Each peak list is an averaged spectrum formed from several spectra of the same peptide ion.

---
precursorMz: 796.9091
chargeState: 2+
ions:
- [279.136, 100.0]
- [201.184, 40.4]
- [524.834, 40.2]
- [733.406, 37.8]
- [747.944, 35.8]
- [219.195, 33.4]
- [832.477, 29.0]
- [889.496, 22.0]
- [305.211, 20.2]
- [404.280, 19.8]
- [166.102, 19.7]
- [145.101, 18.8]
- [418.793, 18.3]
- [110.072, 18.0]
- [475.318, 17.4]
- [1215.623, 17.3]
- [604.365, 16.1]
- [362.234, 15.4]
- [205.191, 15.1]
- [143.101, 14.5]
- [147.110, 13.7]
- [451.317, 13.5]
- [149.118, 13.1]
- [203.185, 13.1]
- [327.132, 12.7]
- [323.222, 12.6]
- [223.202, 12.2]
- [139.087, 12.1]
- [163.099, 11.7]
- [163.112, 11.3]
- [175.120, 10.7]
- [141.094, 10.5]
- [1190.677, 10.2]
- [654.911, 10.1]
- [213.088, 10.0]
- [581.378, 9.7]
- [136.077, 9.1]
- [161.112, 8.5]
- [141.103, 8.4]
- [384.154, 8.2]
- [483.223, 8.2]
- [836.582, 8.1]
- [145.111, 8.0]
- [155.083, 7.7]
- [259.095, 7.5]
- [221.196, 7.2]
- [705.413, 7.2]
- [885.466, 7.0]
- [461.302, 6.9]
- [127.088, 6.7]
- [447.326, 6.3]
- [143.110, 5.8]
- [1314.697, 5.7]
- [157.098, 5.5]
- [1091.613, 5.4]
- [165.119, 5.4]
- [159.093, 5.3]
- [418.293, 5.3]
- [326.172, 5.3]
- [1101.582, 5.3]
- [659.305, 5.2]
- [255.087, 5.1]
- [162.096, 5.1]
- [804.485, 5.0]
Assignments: 279.136 (y2 +PY), 362.234 (b1 +[iTRAQ8plex]-G), 475.318 (b2 +I), 604.365 (b3 +E), 733.406 (b4 +E), 832.477 (b5 +V), 889.496 (b6 +G), 1101.582 (b8 +PN[Deamidated]), 1215.623 (b9 +N), 1314.697 (b10 +V), 447.326 (a2), 705.413 (a4), 804.485 (a5), 327.132 (int PN[Deamidated]N), 384.154 (int GPN[Deamidated]N), 136.077 (Imm-Y), 305.211 (cleaved tag)
Proposed peptides: {"[iTRAQ8plex]-GIEEVGPN[Deamidated]NVPY": "90%", "[iTRAQ8plex]-GIEEVGPNN[Deamidated]VPY": "5%"}
Too few site-determining ions to place the modification firmly.
Formula: C64[13C]7H109N16[15N]O24
Theoretical neutral mass: 1591.8037 Da
Matched intensity: 36%
Source protein: Tryptophanase (tnaA, P0A853)
Taxon: Escherichia coli

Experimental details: The sample originates from Escherichia coli. The fragments were produced by HCD.